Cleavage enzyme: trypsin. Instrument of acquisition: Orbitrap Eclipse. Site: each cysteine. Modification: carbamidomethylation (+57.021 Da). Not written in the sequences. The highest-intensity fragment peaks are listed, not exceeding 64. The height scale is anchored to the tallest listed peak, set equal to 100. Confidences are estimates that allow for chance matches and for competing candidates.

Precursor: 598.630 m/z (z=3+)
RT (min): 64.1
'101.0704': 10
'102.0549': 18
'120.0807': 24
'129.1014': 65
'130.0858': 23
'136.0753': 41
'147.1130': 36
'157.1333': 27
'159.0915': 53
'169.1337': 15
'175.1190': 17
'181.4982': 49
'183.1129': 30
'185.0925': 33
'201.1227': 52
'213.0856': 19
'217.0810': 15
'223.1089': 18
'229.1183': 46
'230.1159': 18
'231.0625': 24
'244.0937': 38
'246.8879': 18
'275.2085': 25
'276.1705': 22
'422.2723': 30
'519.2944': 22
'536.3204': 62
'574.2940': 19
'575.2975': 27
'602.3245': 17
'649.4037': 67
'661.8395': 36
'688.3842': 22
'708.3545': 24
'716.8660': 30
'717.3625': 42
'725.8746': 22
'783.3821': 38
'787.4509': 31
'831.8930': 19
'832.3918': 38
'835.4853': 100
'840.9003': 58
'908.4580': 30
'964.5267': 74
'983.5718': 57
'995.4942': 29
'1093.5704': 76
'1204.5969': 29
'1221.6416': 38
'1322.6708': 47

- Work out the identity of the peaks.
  [(147.1130, "y1"), (275.2085, "y2"), (422.2723, "y3"), (536.3204, "y4"), (649.4037, "y5"), (835.4853, "y6"), (964.5267, "y7"), (1093.5704, "y8"), (1221.6416, "y9"), (1322.6708, "y10"), (661.8395, "y10++"), (725.8746, "y11++"), (783.3821, "y12++"), (840.9003, "y13++"), (229.1183, "b2"), (129.1014, "y1-H2O"), (130.0858, "y1-NH3"), (519.2944, "y4-NH3"), (1204.5969, "y9-NH3"), (716.8660, "y11-H2O++"), (717.3625, "y11-NH3++"), (831.8930, "y13-H2O++"), (832.3918, "y13-NH3++"), (201.1227, "a2"), (230.1159, "int(QT)"), (231.0625, "int(DD)"), (244.0937, "int(DQ)"), (276.1705, "int(FK)"), (101.0704, "immonium Q"), (102.0549, "immonium E"), (120.0807, "immonium F"), (159.0915, "immonium W")]

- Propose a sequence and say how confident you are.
  1) LDDQTQEEWLNFKK 99%

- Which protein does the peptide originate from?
  LsmAD domain-containing protein (TGME49_231440, S8F652), residues 499 to 512.

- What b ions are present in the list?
  b2.